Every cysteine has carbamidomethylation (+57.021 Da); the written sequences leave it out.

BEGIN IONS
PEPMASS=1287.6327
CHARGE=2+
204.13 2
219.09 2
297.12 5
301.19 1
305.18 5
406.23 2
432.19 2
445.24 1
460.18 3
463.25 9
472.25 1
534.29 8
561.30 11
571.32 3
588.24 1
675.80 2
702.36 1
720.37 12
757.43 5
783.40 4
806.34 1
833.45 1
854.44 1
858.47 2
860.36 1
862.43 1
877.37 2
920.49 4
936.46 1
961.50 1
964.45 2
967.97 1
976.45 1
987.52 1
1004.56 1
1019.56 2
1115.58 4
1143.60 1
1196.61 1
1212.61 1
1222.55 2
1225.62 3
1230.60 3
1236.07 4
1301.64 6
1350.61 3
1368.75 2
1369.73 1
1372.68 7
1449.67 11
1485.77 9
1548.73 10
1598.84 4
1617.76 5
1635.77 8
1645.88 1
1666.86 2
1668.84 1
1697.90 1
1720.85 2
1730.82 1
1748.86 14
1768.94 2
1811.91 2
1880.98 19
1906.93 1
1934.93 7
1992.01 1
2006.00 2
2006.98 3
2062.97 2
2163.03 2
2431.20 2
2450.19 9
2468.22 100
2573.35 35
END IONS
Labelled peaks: 301.19 y3 +GPK | 561.30 y5 +PY | 757.43 y7 +PV | 858.47 y8 +T | 987.52 y9 +E | 1115.58 y11 +GA | 1230.60 y12 +D | 1301.64 y13 +A | 1372.68 y14 +A | 1485.77 y15 +L | 1598.84 y16 +I | 1697.90 y17 +V | 1768.94 y18 +A | 806.34 b8 | 877.37 b9 +A | 976.45 b10 +V | 1212.61 y12-18 | 1880.98 y19-17 | 860.36 b9-17
Interpretation: AFGSAENEAVILAADGAETPVPYGPK (high, 90%)
Theoretical neutral mass: 2573.2649 Da | Error: -5.5 ppm | Backbone bonds with an ion: 13 of 25 | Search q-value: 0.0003 | Protein match: Coenzyme A biosynthesis bifunctional protein CoaBC (coaBC, A0ABY3ZCN5) | Residues: 397-422

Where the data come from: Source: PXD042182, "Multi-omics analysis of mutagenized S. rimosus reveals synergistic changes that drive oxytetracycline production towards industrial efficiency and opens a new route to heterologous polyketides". Source organism: Streptomyces rimosus subsp. rimosus. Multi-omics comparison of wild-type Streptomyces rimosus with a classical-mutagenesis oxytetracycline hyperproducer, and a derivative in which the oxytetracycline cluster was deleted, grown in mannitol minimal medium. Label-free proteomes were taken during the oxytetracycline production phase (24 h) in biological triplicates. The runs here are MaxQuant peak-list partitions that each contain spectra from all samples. Experimental condition: material: cells. The peptides result from digestion with trypsin. These spectra were measured on Q Exactive HF. Fragment m/z values are singly charged equivalents where a charge could be assigned, and as recorded otherwise.